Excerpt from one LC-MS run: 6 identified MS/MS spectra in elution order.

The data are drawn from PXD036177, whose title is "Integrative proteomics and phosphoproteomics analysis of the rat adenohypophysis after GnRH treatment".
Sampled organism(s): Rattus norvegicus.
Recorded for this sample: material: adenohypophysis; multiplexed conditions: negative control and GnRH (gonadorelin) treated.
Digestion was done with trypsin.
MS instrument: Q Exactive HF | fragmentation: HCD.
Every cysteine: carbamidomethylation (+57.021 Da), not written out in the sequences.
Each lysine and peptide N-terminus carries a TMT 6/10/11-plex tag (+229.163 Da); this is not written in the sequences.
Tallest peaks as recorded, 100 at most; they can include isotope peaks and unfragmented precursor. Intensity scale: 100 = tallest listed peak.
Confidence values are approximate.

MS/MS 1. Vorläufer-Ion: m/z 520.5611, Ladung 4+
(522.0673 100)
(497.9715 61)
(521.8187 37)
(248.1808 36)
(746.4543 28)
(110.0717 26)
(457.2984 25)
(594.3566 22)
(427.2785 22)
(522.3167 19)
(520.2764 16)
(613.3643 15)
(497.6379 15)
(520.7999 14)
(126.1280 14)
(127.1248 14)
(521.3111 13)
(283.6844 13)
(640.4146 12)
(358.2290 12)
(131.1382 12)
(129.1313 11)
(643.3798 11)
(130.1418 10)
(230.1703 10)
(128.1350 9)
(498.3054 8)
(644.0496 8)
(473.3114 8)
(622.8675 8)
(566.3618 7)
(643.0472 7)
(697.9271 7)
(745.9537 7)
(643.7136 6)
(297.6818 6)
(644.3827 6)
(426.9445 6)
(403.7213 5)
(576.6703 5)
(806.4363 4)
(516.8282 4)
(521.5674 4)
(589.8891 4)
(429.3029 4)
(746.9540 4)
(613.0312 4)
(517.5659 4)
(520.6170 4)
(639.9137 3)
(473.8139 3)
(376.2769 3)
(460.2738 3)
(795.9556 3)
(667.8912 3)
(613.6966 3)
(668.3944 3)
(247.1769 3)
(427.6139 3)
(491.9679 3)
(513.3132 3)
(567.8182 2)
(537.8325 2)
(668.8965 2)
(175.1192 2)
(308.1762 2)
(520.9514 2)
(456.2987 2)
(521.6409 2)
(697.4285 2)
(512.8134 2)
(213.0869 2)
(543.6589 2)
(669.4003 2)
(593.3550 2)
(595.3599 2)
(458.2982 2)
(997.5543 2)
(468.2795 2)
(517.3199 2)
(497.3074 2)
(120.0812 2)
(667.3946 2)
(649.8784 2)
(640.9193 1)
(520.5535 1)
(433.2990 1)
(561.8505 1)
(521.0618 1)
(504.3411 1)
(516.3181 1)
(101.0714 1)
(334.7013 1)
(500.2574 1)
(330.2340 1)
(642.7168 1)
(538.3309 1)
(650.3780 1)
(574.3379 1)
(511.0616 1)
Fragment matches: 110.0717 (immonium H), 126.1280 (reporter), 127.1248 (reporter), 131.1382 (reporter), 129.1313 (reporter), 130.1418 (reporter), 230.1703 (intact tag), 128.1350 (reporter), 473.3114 (y4(2+)), 473.8139 (y4(2+) M+1), 376.2769 (y1), 537.8325 (y5(2+)), 468.2795 (b2), 649.8784 (y7(2+)), 334.7013 (b4(2+)), 538.3309 (y5(2+) M+1), 650.3780 (y7(2+) M+1)
Interpretation: THLSLSHEPDKK (confidence 0.90)
Modified residues: only the fixed ones | Monoisotopic mass: 2078.2093 Da | Share of listed intensity explained: 16% | Cleavages seen: 6 of 11 | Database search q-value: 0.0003

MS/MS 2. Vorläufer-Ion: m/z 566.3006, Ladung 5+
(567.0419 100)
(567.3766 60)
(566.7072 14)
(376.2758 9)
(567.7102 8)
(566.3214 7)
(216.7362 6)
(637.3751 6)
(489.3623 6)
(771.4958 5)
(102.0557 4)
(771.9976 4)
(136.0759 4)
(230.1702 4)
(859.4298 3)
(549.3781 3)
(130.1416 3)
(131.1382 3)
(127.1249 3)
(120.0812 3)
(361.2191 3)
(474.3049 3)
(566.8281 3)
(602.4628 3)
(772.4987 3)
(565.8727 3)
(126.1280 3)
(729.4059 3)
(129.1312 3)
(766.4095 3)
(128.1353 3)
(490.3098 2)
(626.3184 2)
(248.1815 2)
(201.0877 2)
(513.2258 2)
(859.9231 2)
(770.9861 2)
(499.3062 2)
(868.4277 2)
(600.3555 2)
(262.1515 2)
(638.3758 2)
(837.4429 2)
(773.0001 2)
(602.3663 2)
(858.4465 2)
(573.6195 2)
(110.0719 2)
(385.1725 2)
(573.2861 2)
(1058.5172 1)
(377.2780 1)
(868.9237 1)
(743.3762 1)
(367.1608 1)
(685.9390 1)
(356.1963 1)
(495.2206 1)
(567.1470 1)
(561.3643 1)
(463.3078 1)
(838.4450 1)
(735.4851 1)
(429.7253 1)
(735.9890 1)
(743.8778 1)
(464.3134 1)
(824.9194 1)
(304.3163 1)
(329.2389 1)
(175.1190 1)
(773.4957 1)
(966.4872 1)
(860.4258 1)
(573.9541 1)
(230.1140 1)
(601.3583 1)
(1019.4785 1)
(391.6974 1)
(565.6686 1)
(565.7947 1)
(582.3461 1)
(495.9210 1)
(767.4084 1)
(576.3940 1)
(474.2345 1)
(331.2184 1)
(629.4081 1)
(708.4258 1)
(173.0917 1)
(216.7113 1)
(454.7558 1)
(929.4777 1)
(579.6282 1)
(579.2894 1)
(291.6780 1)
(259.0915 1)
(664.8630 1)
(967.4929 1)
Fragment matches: 376.2758 (y1), 637.3751 (y3), 102.0557 (immonium E), 136.0759 (immonium Y), 230.1702 (intact tag), 859.4298 (b11-18(2+)), 130.1416 (reporter), 131.1382 (reporter), 127.1249 (reporter), 120.0812 (immonium F), 126.1280 (reporter), 129.1312 (reporter), 128.1353 (reporter), 490.3098 (y2), 868.4277 (b11(2+)), 638.3758 (y3 M+1), 110.0719 (immonium H), 377.2780 (y1 M+1), 868.9237 (b11(2+) M+1), 743.3762 (b9(2+)), 743.8778 (b9(2+) M+1), 824.9194 (b10(2+)), 495.9210 (b9(3+)), 708.4258 (y4), 454.7558 (y6(2+)), 579.6282 (b11(3+) M+1), 579.2894 (b11(3+))
Interpretation: NKHMNADTDYSIAEAAFNK (confidence 0.90)
Modified residues: only the fixed ones | Monoisotopic mass: 2826.4579 Da | Share of listed intensity explained: 18% | Cleavages seen: 8 of 18 | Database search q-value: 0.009

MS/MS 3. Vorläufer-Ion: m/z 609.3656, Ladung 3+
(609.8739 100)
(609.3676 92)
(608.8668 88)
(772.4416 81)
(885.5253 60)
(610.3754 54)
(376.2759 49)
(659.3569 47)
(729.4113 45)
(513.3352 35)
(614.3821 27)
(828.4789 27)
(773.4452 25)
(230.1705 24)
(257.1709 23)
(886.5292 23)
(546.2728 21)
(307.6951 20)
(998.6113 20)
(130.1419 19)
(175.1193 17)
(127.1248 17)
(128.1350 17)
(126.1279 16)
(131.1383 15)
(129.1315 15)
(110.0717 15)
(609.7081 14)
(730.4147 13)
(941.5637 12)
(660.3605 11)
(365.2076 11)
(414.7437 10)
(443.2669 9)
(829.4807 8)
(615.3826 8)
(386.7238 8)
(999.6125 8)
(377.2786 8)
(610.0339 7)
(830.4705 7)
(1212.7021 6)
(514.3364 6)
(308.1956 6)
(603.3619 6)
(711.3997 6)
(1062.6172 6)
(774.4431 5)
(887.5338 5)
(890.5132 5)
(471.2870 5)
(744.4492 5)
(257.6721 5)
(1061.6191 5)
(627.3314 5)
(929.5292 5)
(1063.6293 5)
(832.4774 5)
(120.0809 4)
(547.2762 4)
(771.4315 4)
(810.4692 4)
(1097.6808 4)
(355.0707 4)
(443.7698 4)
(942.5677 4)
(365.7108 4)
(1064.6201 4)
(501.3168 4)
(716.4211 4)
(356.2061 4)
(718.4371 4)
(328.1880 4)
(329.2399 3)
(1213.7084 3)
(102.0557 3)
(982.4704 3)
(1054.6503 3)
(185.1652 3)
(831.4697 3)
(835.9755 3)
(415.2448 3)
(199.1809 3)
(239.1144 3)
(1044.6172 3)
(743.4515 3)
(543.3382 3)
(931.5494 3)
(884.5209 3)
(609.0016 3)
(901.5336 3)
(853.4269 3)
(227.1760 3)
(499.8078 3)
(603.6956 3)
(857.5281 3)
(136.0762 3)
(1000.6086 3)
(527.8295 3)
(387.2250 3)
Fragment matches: 609.3676 (precursor(3+)), 772.4416 (b5), 885.5253 (b6), 376.2759 (y1), 659.3569 (b4), 729.4113 (y4), 513.3352 (y2), 614.3821 (y3), 828.4789 (y5), 773.4452 (b5 M+1), 230.1705 (intact tag), 257.1709 (y2(2+)), 886.5292 (b6 M+1), 546.2728 (b3), 307.6951 (y3(2+)), 998.6113 (b7), 130.1419 (reporter), 127.1248 (reporter), 128.1350 (reporter), 126.1279 (reporter), 131.1383 (reporter), 129.1315 (reporter), 110.0717 (immonium H), 730.4147 (y4 M+1), 941.5637 (y6), 660.3605 (b4 M+1), 365.2076 (y4(2+)), 414.7437 (y5(2+)), 829.4807 (y5 M+1), 615.3826 (y3 M+1), 999.6125 (b7 M+1), 377.2786 (y1 M+1), 1212.7021 (b9), 514.3364 (y2 M+1), 308.1956 (y3(2+) M+1), 603.3619 (precursor-18(3+)), 711.3997 (y4-18), 774.4431 (b5 M+2), 887.5338 (b6 M+2), 471.2870 (y6(2+)), 744.4492 (a5), 257.6721 (y2(2+) M+1), 547.2762 (b3 M+1), 810.4692 (y5-18), 1097.6808 (b8), 942.5677 (y6 M+1), 365.7108 (y4(2+) M+1), 356.2061 (y4-18(2+)), 328.1880 (LVD internal), 1213.7084 (b9 M+1), 1054.6503 (y7), 415.2448 (y5(2+) M+1), 199.1809 (LL-28 internal), 239.1144 (TH internal), 227.1760 (LL internal), 603.6956 (precursor-18(3+) M+1), 857.5281 (a6), 1000.6086 (b7 M+2), 527.8295 (y7(2+))
Interpretation: NSDLLLLVDTHK (confidence 0.99)
Modified residues: only the fixed ones | Monoisotopic mass: 1825.0715 Da | Share of listed intensity explained: 69% | Cleavages seen: 9 of 11 | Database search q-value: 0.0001
Likely co-fragmented peptide: VFLENVIR, 2+, precursor 609.87. Ions: 175.1193 (y1), 501.3168 (y4), 718.4371 (b4), 832.4774 (b5), 890.5132 (y7), 931.5494 (b6)

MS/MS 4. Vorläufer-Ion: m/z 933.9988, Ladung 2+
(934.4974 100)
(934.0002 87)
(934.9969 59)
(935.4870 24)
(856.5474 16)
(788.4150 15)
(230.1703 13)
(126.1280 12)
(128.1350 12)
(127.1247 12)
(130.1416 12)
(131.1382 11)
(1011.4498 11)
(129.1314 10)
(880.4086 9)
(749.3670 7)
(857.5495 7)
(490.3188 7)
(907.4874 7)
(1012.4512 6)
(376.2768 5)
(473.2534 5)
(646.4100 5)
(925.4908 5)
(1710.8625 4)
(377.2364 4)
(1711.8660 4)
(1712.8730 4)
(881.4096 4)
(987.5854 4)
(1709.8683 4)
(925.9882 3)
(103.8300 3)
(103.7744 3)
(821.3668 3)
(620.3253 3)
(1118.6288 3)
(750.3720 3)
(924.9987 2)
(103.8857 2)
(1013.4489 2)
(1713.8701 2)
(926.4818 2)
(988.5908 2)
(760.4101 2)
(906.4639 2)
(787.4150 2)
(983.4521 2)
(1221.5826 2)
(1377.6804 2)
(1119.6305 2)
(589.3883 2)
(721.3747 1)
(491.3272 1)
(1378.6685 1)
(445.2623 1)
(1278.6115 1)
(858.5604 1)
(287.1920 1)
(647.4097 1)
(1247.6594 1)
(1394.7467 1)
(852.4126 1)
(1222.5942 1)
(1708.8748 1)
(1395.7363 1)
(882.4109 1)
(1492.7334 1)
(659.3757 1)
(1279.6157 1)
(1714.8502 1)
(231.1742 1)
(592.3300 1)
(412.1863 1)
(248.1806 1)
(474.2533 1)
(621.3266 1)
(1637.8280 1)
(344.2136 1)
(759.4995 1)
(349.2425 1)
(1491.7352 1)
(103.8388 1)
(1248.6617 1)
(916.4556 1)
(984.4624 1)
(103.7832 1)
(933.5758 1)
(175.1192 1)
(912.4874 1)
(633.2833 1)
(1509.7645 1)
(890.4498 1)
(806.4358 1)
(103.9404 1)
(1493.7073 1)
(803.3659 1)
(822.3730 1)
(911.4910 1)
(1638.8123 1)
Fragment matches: 934.4974 (precursor(2+) M+1), 934.0002 (precursor(2+)), 934.9969 (precursor(2+) M+2), 856.5474 (y6), 230.1703 (intact tag), 126.1280 (reporter), 128.1350 (reporter), 127.1247 (reporter), 130.1416 (reporter), 131.1382 (reporter), 1011.4498 (b7), 129.1314 (reporter), 880.4086 (b6), 749.3670 (b5), 857.5495 (y6 M+1), 490.3188 (y2), 1012.4512 (b7 M+1), 376.2768 (y1), 473.2534 (b3), 646.4100 (y4), 925.4908 (precursor-17(2+)), 881.4096 (b6 M+1), 987.5854 (y7), 925.9882 (precursor-17(2+) M+1), 620.3253 (b4), 1118.6288 (y8), 750.3720 (b5 M+1), 924.9987 (precursor-18(2+)), 1013.4489 (b7 M+2), 926.4818 (precursor-17(2+) M+2), 988.5908 (y7 M+1), 983.4521 (a7), 1221.5826 (b9), 1377.6804 (b11), 1119.6305 (y8 M+1), 589.3883 (y3), 721.3747 (a5), 445.2623 (a3), 1278.6115 (b10), 858.5604 (y6 M+2), 287.1920 (b1), 647.4097 (y4 M+1), 1394.7467 (y10), 852.4126 (a6), 1222.5942 (b9 M+1), 882.4109 (b6 M+2), 1279.6157 (b10 M+1), 231.1742 (intact tag M+1), 592.3300 (a4), 474.2533 (b3 M+1), 621.3266 (b4 M+1), 344.2136 (b2), 759.4995 (y5), 984.4624 (a7 M+1)
Interpretation: GGEFEMMPLGVNK (confidence 0.99)
Modified residues: only the fixed ones | Monoisotopic mass: 1865.9785 Da | Share of listed intensity explained: 81% | Cleavages seen: 12 of 12 | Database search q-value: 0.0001

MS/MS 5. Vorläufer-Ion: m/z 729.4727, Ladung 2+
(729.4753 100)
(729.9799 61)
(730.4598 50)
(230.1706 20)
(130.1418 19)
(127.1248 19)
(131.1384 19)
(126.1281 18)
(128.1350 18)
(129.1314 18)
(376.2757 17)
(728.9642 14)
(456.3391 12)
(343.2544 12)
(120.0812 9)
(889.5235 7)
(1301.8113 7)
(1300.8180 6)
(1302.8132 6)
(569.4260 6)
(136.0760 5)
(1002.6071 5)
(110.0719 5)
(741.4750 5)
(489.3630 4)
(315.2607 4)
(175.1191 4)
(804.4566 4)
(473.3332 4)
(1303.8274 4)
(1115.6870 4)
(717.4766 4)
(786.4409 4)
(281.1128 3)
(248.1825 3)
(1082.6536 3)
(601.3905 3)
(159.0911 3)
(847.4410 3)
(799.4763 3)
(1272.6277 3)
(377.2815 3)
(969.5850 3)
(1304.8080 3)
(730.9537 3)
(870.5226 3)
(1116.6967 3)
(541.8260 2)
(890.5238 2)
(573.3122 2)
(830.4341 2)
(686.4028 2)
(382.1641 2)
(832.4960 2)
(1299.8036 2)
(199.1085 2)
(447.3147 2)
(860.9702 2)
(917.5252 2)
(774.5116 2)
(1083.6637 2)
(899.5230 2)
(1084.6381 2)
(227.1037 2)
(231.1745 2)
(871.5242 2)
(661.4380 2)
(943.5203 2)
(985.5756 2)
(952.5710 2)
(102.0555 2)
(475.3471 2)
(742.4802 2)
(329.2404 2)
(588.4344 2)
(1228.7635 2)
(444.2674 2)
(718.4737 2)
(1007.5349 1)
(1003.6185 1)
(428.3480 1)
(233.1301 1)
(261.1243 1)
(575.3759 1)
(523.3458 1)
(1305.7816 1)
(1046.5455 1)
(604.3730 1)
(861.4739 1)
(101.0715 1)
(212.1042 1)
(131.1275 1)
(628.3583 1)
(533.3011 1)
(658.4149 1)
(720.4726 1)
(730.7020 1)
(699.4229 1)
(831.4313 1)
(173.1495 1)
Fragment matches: 729.4753 (precursor(2+)), 729.9799 (precursor(2+) M+1), 230.1706 (intact tag), 130.1418 (reporter), 127.1248 (reporter), 131.1384 (reporter), 126.1281 (reporter), 128.1350 (reporter), 129.1314 (reporter), 376.2757 (y1), 456.3391 (b2), 343.2544 (b1), 889.5235 (y6), 569.4260 (b3), 1002.6071 (y7), 741.4750 (b5), 489.3630 (y2), 315.2607 (a1), 1115.6870 (y8), 717.4766 (y4), 1082.6536 (b8), 377.2815 (y1 M+1), 969.5850 (b7), 870.5226 (b6), 1116.6967 (y8 M+1), 890.5238 (y6 M+1), 832.4960 (y5), 1083.6637 (b8 M+1), 231.1745 (intact tag M+1), 871.5242 (b6 M+1), 985.5756 (y7-17), 102.0555 (immonium E), 742.4802 (b5 M+1), 588.4344 (y3), 718.4737 (y4 M+1), 1003.6185 (y7 M+1), 428.3480 (a2), 720.4726 (precursor-18(2+))
Interpretation: LLLGDEVLK (confidence 0.99)
Modified residues: only the fixed ones | Monoisotopic mass: 1456.9271 Da | Share of listed intensity explained: 66% | Cleavages seen: 8 of 8 | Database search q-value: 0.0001

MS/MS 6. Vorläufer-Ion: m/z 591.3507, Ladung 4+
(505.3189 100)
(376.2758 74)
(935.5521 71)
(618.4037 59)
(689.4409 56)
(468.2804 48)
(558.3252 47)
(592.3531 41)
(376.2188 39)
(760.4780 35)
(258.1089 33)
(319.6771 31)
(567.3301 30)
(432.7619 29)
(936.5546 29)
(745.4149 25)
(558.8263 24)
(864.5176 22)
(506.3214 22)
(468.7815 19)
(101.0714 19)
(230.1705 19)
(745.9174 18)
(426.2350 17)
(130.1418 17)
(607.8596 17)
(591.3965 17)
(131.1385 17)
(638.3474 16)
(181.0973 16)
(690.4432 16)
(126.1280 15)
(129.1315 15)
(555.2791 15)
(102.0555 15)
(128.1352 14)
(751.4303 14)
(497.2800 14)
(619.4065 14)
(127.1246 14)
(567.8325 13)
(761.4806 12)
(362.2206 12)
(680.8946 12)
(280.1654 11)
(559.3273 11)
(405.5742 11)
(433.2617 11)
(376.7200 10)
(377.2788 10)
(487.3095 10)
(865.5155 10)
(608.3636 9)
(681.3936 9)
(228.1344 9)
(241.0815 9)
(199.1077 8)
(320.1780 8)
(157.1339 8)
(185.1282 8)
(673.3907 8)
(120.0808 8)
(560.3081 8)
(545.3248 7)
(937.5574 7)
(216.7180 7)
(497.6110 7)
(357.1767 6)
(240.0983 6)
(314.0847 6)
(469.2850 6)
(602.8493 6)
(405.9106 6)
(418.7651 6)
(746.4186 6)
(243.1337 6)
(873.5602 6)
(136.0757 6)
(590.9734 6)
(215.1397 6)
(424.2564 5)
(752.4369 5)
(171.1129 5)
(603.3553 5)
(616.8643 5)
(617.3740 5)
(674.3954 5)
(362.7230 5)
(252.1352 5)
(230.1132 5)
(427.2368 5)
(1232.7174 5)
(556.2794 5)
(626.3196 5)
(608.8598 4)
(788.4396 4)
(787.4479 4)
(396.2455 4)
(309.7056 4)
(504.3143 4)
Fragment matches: 505.3189 (y2), 376.2758 (y1), 935.5521 (b7), 618.4037 (y3), 689.4409 (y4), 468.2804 (b7(2+)), 558.3252 (b9-18(2+)), 376.2188 (b5(2+)), 760.4780 (y5), 258.1089 (QE internal), 319.6771 (b4(2+)), 567.3301 (b9(2+)), 432.7619 (b6(2+)), 936.5546 (b7 M+1), 745.4149 (b12(2+)), 558.8263 (b9-18(2+) M+1), 864.5176 (b6), 506.3214 (y2 M+1), 468.7815 (b7(2+) M+1), 101.0714 (immonium Q), 230.1705 (intact tag), 745.9174 (b12(2+) M+1), 426.2350 (PTVQ internal), 130.1418 (reporter), 607.8596 (b10-18(2+)), 131.1385 (reporter), 638.3474 (b4), 181.0973 (PT-18 internal), 690.4432 (y4 M+1), 126.1280 (reporter), 129.1315 (reporter), 555.2791 (PTVQE internal), 102.0555 (immonium E), 128.1352 (reporter), 751.4303 (b5), 619.4065 (y3 M+1), 127.1246 (reporter), 567.8325 (b9(2+) M+1), 761.4806 (y5 M+1), 680.8946 (b11(2+)), 559.3273 (b9-18(2+) M+2), 433.2617 (b6(2+) M+1), 376.7200 (b5(2+) M+1), 377.2788 (y1 M+1), 487.3095 (y2-18), 865.5155 (b6 M+1), 608.3636 (b10-18(2+) M+1), 681.3936 (b11(2+) M+1), 228.1344 (VQ internal), 199.1077 (PT internal), 320.1780 (b4(2+) M+1), 157.1339 (LA-28 internal), 185.1282 (LA internal), 937.5574 (b7 M+2), 357.1767 (VQE internal), 240.0983 (QE-18 internal), 469.2850 (b7(2+) M+2), 746.4186 (b12(2+) M+2), 243.1337 (EL internal), 873.5602 (y6), 215.1397 (EL-28 internal), 752.4369 (b5 M+1), 171.1129 (PT-28 internal), 616.8643 (b10(2+)), 230.1132 (QE-28 internal), 427.2368 (PTVQ internal M+1), 1232.7174 (b10), 556.2794 (PTVQE internal M+1), 608.8598 (b10-18(2+) M+2), 309.7056 (y3(2+))
Interpretation: GHVDILAPTVQELAALEK (confidence 0.99)
Modified residues: only the fixed ones | Monoisotopic mass: 2361.3673 Da | Share of listed intensity explained: 85% | Cleavages seen: 13 of 17 | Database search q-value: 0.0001